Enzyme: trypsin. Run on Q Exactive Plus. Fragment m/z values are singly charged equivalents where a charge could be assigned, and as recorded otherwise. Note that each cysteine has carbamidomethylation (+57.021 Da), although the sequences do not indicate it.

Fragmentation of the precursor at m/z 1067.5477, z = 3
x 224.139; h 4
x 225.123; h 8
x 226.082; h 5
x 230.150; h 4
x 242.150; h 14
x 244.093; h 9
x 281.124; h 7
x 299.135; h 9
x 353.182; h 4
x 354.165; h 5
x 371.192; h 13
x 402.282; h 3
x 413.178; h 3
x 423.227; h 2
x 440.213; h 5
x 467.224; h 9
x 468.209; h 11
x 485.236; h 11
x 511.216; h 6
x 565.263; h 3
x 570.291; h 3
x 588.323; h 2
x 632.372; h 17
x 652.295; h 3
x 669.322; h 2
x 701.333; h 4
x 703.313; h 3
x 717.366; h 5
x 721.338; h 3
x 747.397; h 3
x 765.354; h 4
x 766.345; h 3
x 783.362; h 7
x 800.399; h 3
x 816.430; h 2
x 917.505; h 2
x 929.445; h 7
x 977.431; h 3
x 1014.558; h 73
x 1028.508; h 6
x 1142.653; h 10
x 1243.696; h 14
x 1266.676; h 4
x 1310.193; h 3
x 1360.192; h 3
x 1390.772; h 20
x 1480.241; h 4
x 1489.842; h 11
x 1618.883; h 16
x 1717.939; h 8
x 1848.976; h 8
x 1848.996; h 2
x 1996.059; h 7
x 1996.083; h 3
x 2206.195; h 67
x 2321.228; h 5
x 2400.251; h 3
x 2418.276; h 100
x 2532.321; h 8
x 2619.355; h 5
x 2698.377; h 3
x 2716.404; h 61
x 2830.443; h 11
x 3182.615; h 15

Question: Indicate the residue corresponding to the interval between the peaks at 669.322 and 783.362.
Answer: The match is asparagine (N): gap 114.040, residue mass 114.043.

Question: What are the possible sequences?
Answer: QLENPSNPDPIFMVEVFTKPGLDTEKVR
Confidence in the match: very high, 99%
Competing matches: none in contention

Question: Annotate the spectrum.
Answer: [(224.139, "b2-H2O"), (225.123, "b2-NH3"), (226.082, "int(EN-H2O)"), (230.150, "int(TK)"), (242.150, "b2"), (244.093, "int(EN)"), (281.124, "int(NPS-H2O)"), (299.135, "int(NPS)"), (353.182, "b3-H2O"), (354.165, "b3-NH3"), (371.192, "b3"), (402.282, "y3"), (413.178, "int(NPSN)"), (423.227, "int(PDPI)"), (467.224, "b4-H2O"), (468.209, "b4-NH3"), (485.236, "b4"), (511.216, "int(PSNPD)"), (565.263, "b5-NH3"), (570.291, "int(PDPIF)"), (588.323, "int(PIFMV)"), (632.372, "y5"), (652.295, "b6-NH3"), (669.322, "b6"), (701.333, "int(PDPIFM)"), (717.366, "int(PIFMVE)"), (747.397, "y6"), (765.354, "b7-H2O"), (766.345, "b7-NH3"), (783.362, "b7"), (917.505, "y8"), (977.431, "b9-H2O"), (1014.558, "y9"), (1142.653, "y10"), (1243.696, "y11"), (1390.772, "y12"), (1480.241, "y26²⁺"), (1489.842, "y13"), (1618.883, "y14"), (1717.939, "y15"), (1848.996, "y16"), (1996.059, "y17"), (2206.195, "y19"), (2321.228, "y20"), (2400.251, "y21-H2O"), (2418.276, "y21"), (2532.321, "y22"), (2619.355, "y23"), (2698.377, "y24-H2O"), (2716.404, "y24"), (2830.443, "y25")]

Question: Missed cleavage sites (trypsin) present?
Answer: Number missed: 1, directly after K26.

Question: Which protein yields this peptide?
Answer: Carboxypeptidase regulatory-like domain-containing protein (NVIE_014210, A0A060HQ32), residues 38 to 65.

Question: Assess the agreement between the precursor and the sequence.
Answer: Compared with the calculated m/z (1067.5481), the error amounts to -0.3 ppm.